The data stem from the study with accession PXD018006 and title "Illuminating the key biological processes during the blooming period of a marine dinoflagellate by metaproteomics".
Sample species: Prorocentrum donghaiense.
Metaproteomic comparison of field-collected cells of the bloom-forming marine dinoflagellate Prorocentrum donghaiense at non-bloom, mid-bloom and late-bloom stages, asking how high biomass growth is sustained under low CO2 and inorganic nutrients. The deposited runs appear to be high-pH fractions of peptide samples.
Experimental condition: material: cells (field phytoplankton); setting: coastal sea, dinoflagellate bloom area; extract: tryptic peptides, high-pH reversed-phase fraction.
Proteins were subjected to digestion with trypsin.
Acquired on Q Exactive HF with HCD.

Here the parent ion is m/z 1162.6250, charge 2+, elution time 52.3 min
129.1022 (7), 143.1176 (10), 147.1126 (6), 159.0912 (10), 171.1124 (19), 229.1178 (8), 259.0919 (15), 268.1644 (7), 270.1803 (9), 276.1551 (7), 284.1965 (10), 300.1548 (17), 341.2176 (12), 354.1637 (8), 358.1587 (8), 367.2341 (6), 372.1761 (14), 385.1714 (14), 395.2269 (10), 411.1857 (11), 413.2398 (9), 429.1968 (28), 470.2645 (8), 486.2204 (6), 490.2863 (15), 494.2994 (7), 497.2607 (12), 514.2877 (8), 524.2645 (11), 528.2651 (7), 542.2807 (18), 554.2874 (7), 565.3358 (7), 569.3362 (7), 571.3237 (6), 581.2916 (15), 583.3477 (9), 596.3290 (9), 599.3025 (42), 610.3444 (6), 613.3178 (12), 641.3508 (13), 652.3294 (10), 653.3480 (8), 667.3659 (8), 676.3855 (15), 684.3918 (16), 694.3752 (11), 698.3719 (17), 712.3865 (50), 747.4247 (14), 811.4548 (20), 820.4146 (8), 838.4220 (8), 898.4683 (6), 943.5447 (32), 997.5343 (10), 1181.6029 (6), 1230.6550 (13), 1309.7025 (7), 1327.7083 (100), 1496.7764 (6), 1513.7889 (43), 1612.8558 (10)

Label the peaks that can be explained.
mz,ion
147.1126,y1 +K
276.1551,y2 +E
490.2863,y4 +TL
676.3855,y6 +SV
747.4247,y7 +A
943.5447,y9 +PV
1230.6550,y12 +GTE
1327.7083,y13 +P
1513.7889,y14 +W
1612.8558,y15 +V
171.1124,b2 +AV
300.1548,b3 +E
429.1968,b4 +Q[Deamidated]
542.2807,b5 +L
599.3025,b6 +G
712.3865,b7 +L
811.4548,b8 +V
997.5343,b9 +W
129.1022,y1-H2O
1309.7025,y13-H2O
411.1857,b4-H2O
581.2916,b6-H2O
694.3752,b7-H2O
143.1176,a2
514.2877,a5
684.3918,a7
229.1178,internal-VE
259.0919,internal-EQ[Deamidated]
268.1644,internal-PVA
270.1803,internal-GLV
284.1965,internal-LGL
354.1637,internal-EQ[Deamidated]L-H2O
358.1587,internal-VEQ[Deamidated]
372.1761,internal-EQ[Deamidated]L
385.1714,internal-PGTE
413.2398,internal-Q[Deamidated]LGL
159.0912,imm W

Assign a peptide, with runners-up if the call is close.
1. AVEQ[Deamidated]LGLVWPGTEPVASVTLEK | 99%

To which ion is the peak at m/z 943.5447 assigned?
The peak at m/z 943.5447 is the ion y9, which here means the last 9 residues (PVASVTLEK), charge 1+.

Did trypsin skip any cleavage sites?
Zero.